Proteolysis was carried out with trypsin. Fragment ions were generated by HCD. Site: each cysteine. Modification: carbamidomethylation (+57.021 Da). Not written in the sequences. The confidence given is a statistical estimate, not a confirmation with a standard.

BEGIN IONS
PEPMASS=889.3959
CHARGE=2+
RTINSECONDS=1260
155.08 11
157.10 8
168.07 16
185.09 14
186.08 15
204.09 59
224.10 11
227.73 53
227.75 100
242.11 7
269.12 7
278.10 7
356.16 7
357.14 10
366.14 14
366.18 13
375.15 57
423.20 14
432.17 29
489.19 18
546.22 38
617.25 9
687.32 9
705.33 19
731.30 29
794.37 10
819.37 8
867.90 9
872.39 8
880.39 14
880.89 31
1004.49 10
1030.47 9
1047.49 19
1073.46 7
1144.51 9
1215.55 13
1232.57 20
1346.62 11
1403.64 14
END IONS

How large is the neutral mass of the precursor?
Take the m/z, subtract 1.00728, multiply what remains by 2, and you get 1776.777 Da.

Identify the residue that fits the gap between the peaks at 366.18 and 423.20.
The gap is 57.02, which matches glycine (G), residue mass 57.02.

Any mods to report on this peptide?
Yes (citrullination on R14).

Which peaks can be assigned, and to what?
y4: 375.15
y7: 546.22
parent-NH3++: 880.89
y10: 731.30
y5: 432.17
b17: 1232.57
b14: 1047.49
b10: 705.33
y6: 489.19
int PS: 185.09
b6: 423.20
b20: 1403.64
parent-H2O++: 880.39
b17-NH3: 1215.55
b5: 366.18
int GPS-H2O: 224.10
b2: 155.08
b19: 1346.62
y4-H2O: 357.14
b22++: 794.37
y8: 617.25
b10-H2O: 687.32
b14-NH3: 1030.47
y15: 1144.51
b12: 819.37
int PS-CO: 157.10
b13-H2O: 872.39
y14: 1073.46
y3: 278.10
int GPS: 242.11
int GPGG: 269.12

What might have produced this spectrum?
GPGPGGPGGAGGAR(cit)GGAGGGPSGD, 90%

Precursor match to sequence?
The m/z calculates to 889.3961, so the error is -0.2 ppm.